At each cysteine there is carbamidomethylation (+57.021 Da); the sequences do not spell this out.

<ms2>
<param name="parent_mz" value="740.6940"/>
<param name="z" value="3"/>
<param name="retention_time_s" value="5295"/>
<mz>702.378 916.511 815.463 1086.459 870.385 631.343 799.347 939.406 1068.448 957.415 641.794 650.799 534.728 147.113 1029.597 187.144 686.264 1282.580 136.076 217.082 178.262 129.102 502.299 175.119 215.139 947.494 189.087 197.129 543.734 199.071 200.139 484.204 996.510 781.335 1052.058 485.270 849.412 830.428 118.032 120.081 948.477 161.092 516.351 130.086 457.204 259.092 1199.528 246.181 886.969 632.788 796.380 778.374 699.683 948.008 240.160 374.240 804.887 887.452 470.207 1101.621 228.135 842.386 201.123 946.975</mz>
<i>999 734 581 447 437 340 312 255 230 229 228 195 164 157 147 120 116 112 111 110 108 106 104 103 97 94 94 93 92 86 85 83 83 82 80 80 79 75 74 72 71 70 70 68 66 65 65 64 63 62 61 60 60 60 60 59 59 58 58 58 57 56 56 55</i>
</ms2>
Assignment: TSEEIDSLN(deam)EDVEEIKLQK
Confidence: outside chance, 20%
Other contenders: TSEEIDSLNEDVEEIKLQK via the M+1 peak - outside chance, 15%
Peak annotations, assuming the first: y1 (147.11), y1-H2O (129.10), b2 (189.09), a2 (161.09), y4 (516.35), y1-NH3 (130.09), y15^2 (887.45), y9 (1101.62)

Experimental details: The specimen is from Saccharomyces cerevisiae. Sample details: material: recombinant full-length Sgo1 with condensin holo-complex; treatment: BS3 crosslinking; extract: gel band, GluC then trypsin digest. Proteins were proteolysed with trypsin. The mass spectrometer used for acquisition was Orbitrap Fusion Lumos.